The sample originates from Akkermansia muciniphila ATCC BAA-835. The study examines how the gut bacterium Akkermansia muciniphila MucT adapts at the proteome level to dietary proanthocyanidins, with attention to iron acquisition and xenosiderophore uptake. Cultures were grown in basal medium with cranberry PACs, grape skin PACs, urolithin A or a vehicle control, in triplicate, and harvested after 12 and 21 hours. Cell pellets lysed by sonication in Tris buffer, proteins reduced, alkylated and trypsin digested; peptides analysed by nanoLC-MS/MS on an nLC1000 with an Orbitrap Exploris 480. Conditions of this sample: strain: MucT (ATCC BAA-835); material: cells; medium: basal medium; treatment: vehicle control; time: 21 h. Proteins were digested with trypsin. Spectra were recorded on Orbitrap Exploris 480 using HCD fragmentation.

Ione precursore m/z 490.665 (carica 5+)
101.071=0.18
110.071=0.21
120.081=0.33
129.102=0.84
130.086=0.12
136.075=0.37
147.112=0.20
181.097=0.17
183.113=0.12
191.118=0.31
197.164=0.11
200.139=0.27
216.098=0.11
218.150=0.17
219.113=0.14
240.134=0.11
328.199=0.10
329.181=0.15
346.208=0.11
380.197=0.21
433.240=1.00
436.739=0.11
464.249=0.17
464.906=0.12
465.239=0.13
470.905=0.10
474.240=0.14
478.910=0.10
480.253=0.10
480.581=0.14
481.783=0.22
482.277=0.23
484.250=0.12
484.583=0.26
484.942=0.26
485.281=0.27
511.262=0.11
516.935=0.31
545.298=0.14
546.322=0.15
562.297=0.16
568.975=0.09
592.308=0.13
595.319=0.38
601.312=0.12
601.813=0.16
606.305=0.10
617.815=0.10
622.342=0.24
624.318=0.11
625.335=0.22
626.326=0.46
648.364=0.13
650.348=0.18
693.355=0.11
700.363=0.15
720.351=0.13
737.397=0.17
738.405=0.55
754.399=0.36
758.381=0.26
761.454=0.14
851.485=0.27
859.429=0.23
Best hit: KGEGIHHIAFKTNDIAGNISQAK (90%)
Modified residues: none; Theoretical neutral mass: 2448.2874 Da; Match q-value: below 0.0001; Measured neutral mass: 2448.289 Da
Matched peaks:
ion	m/z
y(1)+	147.11
y(2)+	218.15
y(3)+	346.21
y(4)+	433.24
y(5)+	546.32
b(7)++	380.20
b(8)++	436.74
b(14)+++	516.94
y(1)-H2O+	129.10
y(1)-NH3+	130.09
y(2)-H2O+	200.14
y(3)-H2O+	328.20
y(3)-NH3+	329.18
y(7)-NH3+	700.36
immonium Q	101.07
immonium H	110.07
immonium F	120.08